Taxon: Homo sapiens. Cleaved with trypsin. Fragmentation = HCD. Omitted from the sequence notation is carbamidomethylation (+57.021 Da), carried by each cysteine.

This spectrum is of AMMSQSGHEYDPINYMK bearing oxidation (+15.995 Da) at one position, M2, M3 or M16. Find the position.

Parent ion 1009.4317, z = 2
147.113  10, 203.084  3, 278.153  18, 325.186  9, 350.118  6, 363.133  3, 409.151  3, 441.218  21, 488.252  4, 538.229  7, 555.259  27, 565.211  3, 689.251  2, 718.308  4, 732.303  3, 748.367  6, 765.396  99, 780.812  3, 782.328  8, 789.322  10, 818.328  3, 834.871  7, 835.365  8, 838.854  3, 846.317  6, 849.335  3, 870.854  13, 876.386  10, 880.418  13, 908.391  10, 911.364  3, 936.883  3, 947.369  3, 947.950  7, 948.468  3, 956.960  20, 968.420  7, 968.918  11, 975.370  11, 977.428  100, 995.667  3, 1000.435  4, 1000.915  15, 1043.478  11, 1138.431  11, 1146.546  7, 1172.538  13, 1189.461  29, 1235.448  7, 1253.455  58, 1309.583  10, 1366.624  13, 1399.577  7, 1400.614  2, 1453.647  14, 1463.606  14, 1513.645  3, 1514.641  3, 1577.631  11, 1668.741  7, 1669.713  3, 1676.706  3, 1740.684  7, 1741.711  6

The answer is M3, corresponding to AMM[Oxidation]SQSGHEYDPINYMK. A modification at M3 accounts for b2 at 203.084 and y15++ at 908.391, whereas one at M2 does not. The signal assigned to y4 at 555.259, y6 at 765.396 and b11 at 1253.455 is compatible with M3 and not with M16.

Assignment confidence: secure, 99%
Peak assignments: y1 at 147.11; y2 at 278.15; y3 at 441.22; y4 at 555.26; y6 at 765.40; y7 at 880.42; y8 at 1043.48; y9 at 1172.54; y10 at 1309.58; y11 at 1366.62; y12 at 1453.65; y14 at 1668.74; y14++ at 834.87; y15++ at 908.39; b2 at 203.08; b3 at 350.12; b5 at 565.21; b8 at 846.32; b9 at 975.37; b10 at 1138.43; b11 at 1253.46; b13 at 1463.61; b13++ at 732.30; b14 at 1577.63; b14++ at 789.32; b15 at 1740.68; b15++ at 870.85; y4-NH3 at 538.23; y6-NH3 at 748.37; y12-H2O++ at 718.31; y15-CH4SO++ at 876.39; b8-CH4SO at 782.33; b9-CH4SO at 911.36; b11-CH4SO at 1189.46; b11-H2O at 1235.45; b14-CH4SO at 1513.65; b14-NH3++ at 780.81; b15-CH4SO at 1676.71; a8 at 818.33; a9 at 947.37; prec-CH4SO++ at 977.43; prec-H2O++ at 1000.44; prec-NH3++ at 1000.92; PIN internal at 325.19; M[Oxidation]SQ internal at 363.13; NYM internal at 409.15; PINY internal at 488.25; y14++ isotope at 835.37; b14-CH4SO isotope at 1514.64